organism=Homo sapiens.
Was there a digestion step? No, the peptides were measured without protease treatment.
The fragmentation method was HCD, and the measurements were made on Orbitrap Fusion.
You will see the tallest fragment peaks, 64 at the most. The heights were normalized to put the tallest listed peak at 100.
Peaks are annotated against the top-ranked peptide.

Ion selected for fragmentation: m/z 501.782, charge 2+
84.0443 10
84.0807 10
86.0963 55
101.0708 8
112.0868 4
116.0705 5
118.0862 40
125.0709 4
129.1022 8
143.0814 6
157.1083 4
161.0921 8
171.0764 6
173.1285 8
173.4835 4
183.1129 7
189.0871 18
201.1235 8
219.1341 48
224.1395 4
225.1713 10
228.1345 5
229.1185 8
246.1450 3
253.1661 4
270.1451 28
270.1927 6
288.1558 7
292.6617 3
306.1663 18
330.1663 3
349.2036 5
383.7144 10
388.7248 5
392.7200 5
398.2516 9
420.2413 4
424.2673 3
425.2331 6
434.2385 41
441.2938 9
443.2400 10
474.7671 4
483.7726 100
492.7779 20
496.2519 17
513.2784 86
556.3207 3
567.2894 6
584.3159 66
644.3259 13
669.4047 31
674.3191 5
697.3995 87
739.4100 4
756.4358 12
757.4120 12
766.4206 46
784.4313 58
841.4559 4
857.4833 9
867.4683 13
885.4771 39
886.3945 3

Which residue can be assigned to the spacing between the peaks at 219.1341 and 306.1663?
The peaks are 87.0322 apart, matching serine (S) with residue mass 87.0320.

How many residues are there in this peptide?
9 residues.

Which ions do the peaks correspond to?
b6 at 697.40, b4 at 513.28, b5 at 584.32, b7 at 784.43, imm(L/I) at 86.10, y2 at 219.13, b7-H2O at 766.42, b8-H2O++ at 434.24, y1 at 118.09, b8 at 885.48, a6 at 669.40, prec-H2O++ at 492.78, y3 at 306.17, ST internal at 189.09, b4-NH3 at 496.25, b8-H2O at 867.47, a7 at 756.44, b8++ at 443.24, imm(Q-NH3) at 84.04, b7-H2O++ at 383.71, b3 at 398.25, a8 at 857.48, y2-H2O at 201.12, imm(Q) at 101.07, ST-CO internal at 161.09, y3-H2O at 288.16, b5-NH3 at 567.29, ST-H2O internal at 171.08, b2 at 270.19, b6++ at 349.20, b7++ at 392.72, imm(R-NH3) at 112.09, b2-NH3 at 253.17, a5 at 556.32, b5++ at 292.66

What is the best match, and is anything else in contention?
RIQDALSTV
Confidence in the match: 99%

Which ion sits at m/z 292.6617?
m/z 292.6617 is identified as b5++, representing the first 5 residues (RIQDA), charge 2+.

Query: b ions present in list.
b2, b3, b4, b5, b6, b7 and b8.

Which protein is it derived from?
Eukaryotic translation initiation factor 3 subunit F (EIF3F, O00303), residues 278 to 286.

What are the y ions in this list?
y1, y2 and y3.